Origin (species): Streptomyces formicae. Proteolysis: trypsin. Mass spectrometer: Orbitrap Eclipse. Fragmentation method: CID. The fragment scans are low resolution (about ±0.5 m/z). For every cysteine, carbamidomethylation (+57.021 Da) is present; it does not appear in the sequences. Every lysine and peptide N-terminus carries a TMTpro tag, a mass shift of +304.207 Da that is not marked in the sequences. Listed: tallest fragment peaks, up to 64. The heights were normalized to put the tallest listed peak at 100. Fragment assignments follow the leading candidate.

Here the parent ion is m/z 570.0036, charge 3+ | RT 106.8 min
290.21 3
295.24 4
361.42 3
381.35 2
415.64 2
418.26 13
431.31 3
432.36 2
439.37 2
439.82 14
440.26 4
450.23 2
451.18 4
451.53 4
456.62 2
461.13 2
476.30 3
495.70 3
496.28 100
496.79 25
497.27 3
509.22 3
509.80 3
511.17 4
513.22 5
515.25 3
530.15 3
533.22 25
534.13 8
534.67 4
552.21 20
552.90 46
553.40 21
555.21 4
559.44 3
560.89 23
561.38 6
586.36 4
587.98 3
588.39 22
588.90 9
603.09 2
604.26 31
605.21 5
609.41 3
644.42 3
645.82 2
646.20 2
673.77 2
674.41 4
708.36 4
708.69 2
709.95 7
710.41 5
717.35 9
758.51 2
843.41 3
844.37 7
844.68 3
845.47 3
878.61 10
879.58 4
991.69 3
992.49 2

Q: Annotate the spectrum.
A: y(2) (290.21), b(1) or y(4) (418.26), b(5)++ (439.82), b(6)++ (496.28), y(5)-H2O (515.25), y(5) (533.22), y(5) 13C (534.13), b(7)++ (552.90), b(8)++ (588.39), y(6) (604.26), y(6) 13C (605.21), b(3) (644.42), b(10)++ (674.41), b(11)++ (709.95), y(7) (717.35), b(5) (878.61), b(5) 13C (879.58), b(6) (991.69)

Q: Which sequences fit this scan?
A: LLLYALLADGADR (confidence 99%)

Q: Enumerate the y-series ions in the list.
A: y2, y5, y6 and y7.

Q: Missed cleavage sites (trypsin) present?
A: Count: 0.

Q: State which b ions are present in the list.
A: b3, b5, b6, b7, b8, b10 and b11.

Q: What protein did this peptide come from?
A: L-asparaginase (KY5_2200c, A0A291Q6P3), residues 307 to 319.